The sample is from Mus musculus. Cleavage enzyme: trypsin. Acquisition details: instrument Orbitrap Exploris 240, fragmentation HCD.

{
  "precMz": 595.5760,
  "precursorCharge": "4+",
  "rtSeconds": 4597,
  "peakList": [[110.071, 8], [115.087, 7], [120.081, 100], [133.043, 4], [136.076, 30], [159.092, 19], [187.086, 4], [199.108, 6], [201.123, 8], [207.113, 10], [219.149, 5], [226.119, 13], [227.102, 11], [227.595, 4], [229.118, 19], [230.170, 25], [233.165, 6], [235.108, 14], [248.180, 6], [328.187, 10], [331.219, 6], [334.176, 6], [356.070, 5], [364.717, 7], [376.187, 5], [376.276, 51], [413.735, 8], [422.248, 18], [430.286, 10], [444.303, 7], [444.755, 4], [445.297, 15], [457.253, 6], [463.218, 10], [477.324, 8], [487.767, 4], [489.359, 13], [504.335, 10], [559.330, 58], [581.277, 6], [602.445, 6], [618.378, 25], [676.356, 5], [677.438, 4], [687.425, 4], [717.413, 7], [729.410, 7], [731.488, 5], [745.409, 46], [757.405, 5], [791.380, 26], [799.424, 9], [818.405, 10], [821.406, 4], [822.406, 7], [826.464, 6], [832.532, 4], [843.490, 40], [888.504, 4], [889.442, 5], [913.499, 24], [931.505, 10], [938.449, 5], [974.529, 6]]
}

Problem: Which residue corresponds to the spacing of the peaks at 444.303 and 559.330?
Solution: Measured gap 115.027 versus residue mass 115.027: a match to aspartate (D).

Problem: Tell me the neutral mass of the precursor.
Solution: 2378.275 Da, which is the difference m/z − 1.00728 multiplied by 4.

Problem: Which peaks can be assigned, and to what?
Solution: 120.081 = Imm-F, 159.092 = Imm-W, 201.123 = int. ID-CO, 207.113 = int. SF-CO, 226.119 = int. PQ, 229.118 = int. ID, 230.170 = cleaved tag, 235.108 = int. SF, 328.187 = int. VEV, 331.219 = b1, 334.176 = int. VSF, 376.187 = int. FVE, 376.276 = y1, 413.735 = y5-NH3++, 422.248 = y5++, 444.303 = b2, 463.218 = int. SFVE, 487.767 = y6++, 504.335 = y2, 559.330 = b3, 618.378 = y3, 717.413 = a4, 729.410 = y4-NH3, 745.409 = b4, 826.464 = b5-H2O, 843.490 = y5, 913.499 = b6-H2O, 931.505 = b6, 974.529 = y6

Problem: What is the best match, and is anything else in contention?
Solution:
  [TMT6plex]-TIDWVSFVEVMPQNQK[TMT6plex]: 99%

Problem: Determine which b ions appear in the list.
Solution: b1, b2, b3, b4 and b6.